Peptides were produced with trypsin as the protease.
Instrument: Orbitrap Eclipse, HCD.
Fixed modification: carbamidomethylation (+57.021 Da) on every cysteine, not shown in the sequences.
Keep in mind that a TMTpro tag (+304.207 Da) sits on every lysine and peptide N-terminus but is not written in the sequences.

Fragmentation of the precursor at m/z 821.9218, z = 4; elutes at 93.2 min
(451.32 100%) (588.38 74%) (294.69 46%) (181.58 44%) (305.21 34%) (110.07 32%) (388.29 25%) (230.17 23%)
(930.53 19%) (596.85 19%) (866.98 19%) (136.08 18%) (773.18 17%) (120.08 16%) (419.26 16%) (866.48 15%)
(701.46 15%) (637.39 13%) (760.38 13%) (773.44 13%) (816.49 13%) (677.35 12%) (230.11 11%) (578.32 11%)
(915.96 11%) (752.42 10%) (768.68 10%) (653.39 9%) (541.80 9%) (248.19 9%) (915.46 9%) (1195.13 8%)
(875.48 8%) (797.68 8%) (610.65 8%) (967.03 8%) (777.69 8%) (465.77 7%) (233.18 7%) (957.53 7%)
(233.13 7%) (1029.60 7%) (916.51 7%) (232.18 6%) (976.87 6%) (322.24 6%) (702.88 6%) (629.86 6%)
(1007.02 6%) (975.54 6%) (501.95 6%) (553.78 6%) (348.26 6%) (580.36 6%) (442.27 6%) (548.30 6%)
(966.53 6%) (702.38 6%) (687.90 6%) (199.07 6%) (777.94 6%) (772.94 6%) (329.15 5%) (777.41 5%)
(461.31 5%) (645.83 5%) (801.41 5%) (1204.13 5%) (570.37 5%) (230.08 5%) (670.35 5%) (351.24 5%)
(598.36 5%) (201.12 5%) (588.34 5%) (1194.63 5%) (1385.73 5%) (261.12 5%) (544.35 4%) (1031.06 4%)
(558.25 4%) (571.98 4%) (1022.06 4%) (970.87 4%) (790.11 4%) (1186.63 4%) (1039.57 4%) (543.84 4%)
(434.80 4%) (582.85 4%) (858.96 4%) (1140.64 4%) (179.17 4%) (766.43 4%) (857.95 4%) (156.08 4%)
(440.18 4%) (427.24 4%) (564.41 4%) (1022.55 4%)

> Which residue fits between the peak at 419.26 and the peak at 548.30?
The step is 129.04; glutamate (E) has residue mass 129.04 and matches it.

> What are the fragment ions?
110.07: immonium H | 201.12: internal VT | 230.08: internal ND | 230.11: internal TQ | 294.69: y2^2 | 305.21: tag ion | 329.15: internal VND | 351.24: y3^2 | 419.26: b1 | 451.32: y1 | 465.77: y5^2 | 548.30: b2 | 570.37: y2-H2O | 588.38: y2 | 596.85: b5-H3PO4^2 | 629.86: y8^2 | 645.83: b5^2 | 653.39: b6-H3PO4^2 | 677.35: b3 | 701.46: y3 | 702.38: b6^2 | 702.88: b6^2 iso1 | 760.38: b4-H3PO4 | 801.41: b8-H3PO4^2 | 816.49: y4 | 857.95: b9-H3PO4^2 | 915.46: b10-H3PO4^2 | 915.96: b10-H3PO4^2 iso1 | 930.53: y5 | 1029.60: y6 | 1140.64: y7-NH3 | 1385.73: b6-H2O

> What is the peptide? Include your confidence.
NEET[+79.9663]KLS[+79.9663]EIDVTQVNDIHK
P(correct): 0.99
Close rivals: nothing close